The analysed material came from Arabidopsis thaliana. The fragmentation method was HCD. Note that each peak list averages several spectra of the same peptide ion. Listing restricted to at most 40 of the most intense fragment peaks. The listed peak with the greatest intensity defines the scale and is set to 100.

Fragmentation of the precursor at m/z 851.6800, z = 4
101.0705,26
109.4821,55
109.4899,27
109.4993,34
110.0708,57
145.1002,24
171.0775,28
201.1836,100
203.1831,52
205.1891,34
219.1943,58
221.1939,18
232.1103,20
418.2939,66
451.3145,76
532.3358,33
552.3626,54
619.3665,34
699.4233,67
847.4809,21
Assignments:
451.3145,y1
552.3626,y2
699.4233,y3
418.2939,b1
532.3358,b2
619.3665,b3
847.4809,b5
101.0705,imm Q
110.0708,imm H
Rank 1: [iTRAQ8plex]-INSVEEGINHC[Carbamidomethyl]NASNFGLQGC[Carbamidomethyl]VFTK[iTRAQ8plex] (probable, 90%)
Formula: C132[13C]14H231N41[15N]2O46S2; Monoisotopic mass: 3402.6910 Da; Bond coverage: 7 of 24; Source protein: NADP-dependent glyceraldehyde-3-phosphate dehydrogenase (ALDH11A3, Q1WIQ6); Position in protein: 402-426; Order taken from the database: V4-E5, E6-V22